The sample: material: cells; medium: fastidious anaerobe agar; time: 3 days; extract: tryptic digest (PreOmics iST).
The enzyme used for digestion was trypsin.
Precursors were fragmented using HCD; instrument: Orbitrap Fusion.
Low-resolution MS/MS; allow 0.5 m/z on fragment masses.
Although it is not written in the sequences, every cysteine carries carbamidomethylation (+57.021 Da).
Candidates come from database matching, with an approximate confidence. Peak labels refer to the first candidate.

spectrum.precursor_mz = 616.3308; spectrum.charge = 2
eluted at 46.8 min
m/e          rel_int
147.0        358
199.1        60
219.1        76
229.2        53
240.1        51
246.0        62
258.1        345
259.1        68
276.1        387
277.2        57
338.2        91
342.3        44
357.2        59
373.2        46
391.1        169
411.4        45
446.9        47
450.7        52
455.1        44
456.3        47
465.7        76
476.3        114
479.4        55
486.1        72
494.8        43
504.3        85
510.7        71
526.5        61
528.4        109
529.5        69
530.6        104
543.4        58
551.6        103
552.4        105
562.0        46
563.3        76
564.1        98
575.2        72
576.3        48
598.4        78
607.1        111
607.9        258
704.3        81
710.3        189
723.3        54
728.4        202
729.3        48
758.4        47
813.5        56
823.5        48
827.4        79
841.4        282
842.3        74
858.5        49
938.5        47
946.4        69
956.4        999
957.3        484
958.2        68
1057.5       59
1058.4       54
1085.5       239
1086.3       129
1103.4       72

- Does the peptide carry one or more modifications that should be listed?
  None.

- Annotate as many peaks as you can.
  {"956.4": "b8", "957.3": "b8 isotope", "276.1": "y2", "147.0": "y1", "258.1": "a2", "841.4": "b7", "1085.5": "b9", "728.4": "b6", "710.3": "b6-18", "391.1": "y3", "1086.3": "b9 isotope", "607.1": "precursor-18(2+)", "528.4": "b4", "551.6": "y9(2+)", "504.3": "y4", "704.3": "y6", "598.4": "b5-17", "842.3": "b7 isotope", "486.1": "y4-18", "946.4": "y8", "1057.5": "a9", "823.5": "b7-18", "729.3": "b6 isotope", "938.5": "b8-18", "373.2": "y3-18"}

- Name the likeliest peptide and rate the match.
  {"ERIESLIDEK": "very high, 99%"}

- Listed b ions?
  b4, b6, b7, b8 and b9.